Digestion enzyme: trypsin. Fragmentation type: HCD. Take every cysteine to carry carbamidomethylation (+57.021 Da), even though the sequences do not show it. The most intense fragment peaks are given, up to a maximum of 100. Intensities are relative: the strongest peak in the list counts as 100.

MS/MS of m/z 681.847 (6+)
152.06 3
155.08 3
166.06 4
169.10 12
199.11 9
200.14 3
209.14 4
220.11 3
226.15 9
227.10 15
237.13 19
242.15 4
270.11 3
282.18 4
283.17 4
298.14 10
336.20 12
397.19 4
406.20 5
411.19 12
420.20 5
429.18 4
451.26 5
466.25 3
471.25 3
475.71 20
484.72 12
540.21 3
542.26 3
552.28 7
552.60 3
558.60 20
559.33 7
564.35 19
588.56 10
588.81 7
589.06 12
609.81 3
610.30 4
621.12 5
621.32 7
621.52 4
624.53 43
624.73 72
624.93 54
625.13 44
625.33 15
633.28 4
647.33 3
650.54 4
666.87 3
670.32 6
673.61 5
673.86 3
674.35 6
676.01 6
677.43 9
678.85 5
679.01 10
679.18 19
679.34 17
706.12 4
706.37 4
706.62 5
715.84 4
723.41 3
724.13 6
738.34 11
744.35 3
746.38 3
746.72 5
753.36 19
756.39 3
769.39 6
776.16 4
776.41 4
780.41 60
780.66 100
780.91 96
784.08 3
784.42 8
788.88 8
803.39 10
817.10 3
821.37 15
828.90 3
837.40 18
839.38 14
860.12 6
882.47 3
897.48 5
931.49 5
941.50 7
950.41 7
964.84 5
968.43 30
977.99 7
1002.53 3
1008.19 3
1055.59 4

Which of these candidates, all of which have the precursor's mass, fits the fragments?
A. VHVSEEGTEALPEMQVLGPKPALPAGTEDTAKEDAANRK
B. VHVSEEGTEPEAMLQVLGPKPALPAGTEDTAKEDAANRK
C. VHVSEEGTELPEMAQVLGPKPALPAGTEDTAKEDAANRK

Final answer: B, VHVSEEGTEPEAMLQVLGPKPALPAGTEDTAKEDAANRK. Matched b and y fragment ions: 23 for A, 25 for B and 23 for C.

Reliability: confident, 99%
Explained peaks: a2 209.14 | b2 237.13 | internal PAL 282.18 | internal GPK 283.17 | internal PEA 298.14 | b3 336.20 | b8-H2O++ 411.19 | b8++ 420.20 | internal PEAM 429.18 | y8++ 466.25 | b9-H2O++ 475.71 | b9++ 484.72 | internal PEAML 542.26 | y16+++ 558.60 | y5 559.33 | y11++ 609.81 | y11++ M+1 610.30 | b12++ 633.28 | internal PEAMLQ 670.32 | y6 674.35 | p-H2O^6 678.85 | p-NH3^6 679.01 | p-NH3^6 M+1 679.18 | p-NH3^6 M+2 679.34 | y13-H2O++ 715.84 | b7 738.34 | y14-H2O++ 744.35 | y22+++ 746.38 | y22+++ M+1 746.72 | y14++ 753.36 | y23+++ 784.08 | y23+++ M+1 784.42 | y15++ 788.88 | y7 803.39 | y24+++ 817.10 | b8-H2O 821.37 | y16++ 837.40 | b8 839.38 | y26+++ 897.48 | y8 931.49 | b9-H2O 950.41 | y28+++ 964.84 | b9 968.43 | y19++ 977.99 | y9 1002.53